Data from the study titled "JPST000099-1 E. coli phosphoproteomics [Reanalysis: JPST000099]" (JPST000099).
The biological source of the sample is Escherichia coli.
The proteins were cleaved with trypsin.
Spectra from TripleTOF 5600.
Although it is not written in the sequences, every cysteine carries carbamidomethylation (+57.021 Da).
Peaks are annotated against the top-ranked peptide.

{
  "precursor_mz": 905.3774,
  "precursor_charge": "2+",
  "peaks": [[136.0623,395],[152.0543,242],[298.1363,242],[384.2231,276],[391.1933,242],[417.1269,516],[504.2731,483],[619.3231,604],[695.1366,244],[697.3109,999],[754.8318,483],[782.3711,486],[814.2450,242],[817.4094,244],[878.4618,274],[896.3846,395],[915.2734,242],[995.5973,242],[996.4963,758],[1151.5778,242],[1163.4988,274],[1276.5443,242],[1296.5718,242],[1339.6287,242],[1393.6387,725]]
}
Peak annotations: y(3) at 391.1933, y(4) at 504.2731, y(6) at 782.3711, y(8) at 996.4963, y(10) at 1296.5718, y(11)²⁺ at 697.3109, y(12)²⁺ at 754.8318, b(4) at 417.1269, b(7) at 814.2450, b(8) at 915.2734
Putative IDs: {"DGEDPGY[Phospho]TLYDLSER": "firm, 99%"}
PTMs: phosphorylation on Y7
Precursor error: +14.4 ppm
Explained intensity: 49%
Bonds covered: 8 of 14
From protein: Glutamate decarboxylase beta (gadB, P69911)
Residues: 384-398